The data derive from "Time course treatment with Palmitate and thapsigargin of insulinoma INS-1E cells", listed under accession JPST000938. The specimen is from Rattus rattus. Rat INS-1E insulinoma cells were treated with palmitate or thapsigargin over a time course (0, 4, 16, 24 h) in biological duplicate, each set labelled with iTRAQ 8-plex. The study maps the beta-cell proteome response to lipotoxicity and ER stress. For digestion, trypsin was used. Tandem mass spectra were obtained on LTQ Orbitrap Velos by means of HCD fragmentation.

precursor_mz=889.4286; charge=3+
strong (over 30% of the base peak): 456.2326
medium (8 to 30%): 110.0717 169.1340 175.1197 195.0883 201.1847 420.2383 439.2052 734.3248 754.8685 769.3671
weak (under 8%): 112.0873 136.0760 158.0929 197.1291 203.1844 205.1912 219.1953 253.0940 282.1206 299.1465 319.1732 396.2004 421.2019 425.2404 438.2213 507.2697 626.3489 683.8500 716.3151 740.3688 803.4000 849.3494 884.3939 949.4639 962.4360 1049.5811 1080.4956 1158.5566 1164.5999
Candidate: [iTRAQ8plex]-DSFDDRGPSLNPVLDYDHGSR - 99%
Mods: an iTRAQ 8-plex tag on the N-terminus; Backbone bonds with an ion: 12 of 20; Observed mass: 2665.264 Da; Residues the ladder does not order: F3-D4, R6-N11, Y16-D17, G19-S20
Explained peaks: 175.1197 (y1 +R), 319.1732 (y3 +GS), 456.2326 (y4 +H), 734.3248 (y6 +YD), 849.3494 (y7 +D), 962.4360 (y8 +L), 1158.5566 (y10 +PV), 949.4639 (y17++), 420.2383 (b1 +[iTRAQ8plex]-D), 507.2697 (b2 +S), 769.3671 (b4 +FD), 884.3939 (b5 +D), 754.8685 (b11++), 803.4000 (b12++ +P), 158.0929 (y1-NH3), 438.2213 (y4-H2O), 439.2052 (y4-NH3), 716.3151 (y6-H2O), 626.3489 (a3), 169.1340 (int. PV-CO), 195.0883 (int. HG), 197.1291 (int. PV), 253.0940 (int. DH), 282.1206 (int. HGS), 425.2404 (int. PVLD), 110.0717 (Imm-H), 112.0873 (Imm-R-NH3), 136.0760 (Imm-Y)